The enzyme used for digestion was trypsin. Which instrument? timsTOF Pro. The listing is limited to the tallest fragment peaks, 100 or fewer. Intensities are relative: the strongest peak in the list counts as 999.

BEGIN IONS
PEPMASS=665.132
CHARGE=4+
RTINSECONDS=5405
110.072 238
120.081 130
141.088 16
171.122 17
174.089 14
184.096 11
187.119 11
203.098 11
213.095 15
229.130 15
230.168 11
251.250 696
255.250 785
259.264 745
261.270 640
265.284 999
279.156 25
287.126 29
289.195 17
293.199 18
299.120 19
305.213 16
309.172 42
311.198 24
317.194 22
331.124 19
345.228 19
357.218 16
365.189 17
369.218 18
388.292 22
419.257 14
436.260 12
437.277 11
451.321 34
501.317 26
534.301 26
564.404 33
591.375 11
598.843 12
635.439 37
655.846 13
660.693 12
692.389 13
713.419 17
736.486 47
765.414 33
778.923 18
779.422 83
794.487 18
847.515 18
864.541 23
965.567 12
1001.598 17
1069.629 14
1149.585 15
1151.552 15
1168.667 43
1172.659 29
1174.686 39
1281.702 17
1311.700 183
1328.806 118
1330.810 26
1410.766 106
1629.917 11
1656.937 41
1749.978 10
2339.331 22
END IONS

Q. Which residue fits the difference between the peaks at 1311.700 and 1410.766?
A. The separation is 99.066, consistent with valine (V) at residue mass 99.068.

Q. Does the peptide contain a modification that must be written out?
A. Yes, the peptide carries a TMTpro tag on the N-terminus, a TMTpro tag on K4 and a TMTpro tag on K15.

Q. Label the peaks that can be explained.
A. 110.072: H immonium | 1311.700: b6 | 120.081: F immonium | 1328.806: y9-H2O | 1410.766: b7 | 779.422: b8^2+ | 736.486: y4 | 635.439: y3 | 451.321: y1 | 564.404: y2 | 864.541: y5 | 847.515: y5-NH3 | 1001.598: y6 | 305.213: cleaved tag | 419.257: b1 | 598.843: b5^2+

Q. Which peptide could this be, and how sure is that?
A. [TMTpro]-NDTK[TMTpro]EDVFVHQTAIK[TMTpro]
Assignment confidence: 0.99

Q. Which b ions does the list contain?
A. b1, b5, b6, b7 and b8.

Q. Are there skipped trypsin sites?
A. n = 1; after K4.

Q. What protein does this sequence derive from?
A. DNA-binding protein A-like protein (H671_8g19397, A0A061HZE4), residues 37 to 51; the same sequence is also encoded elsewhere (other genes: 5).

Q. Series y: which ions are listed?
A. y1, y2, y3, y4, y5 and y6.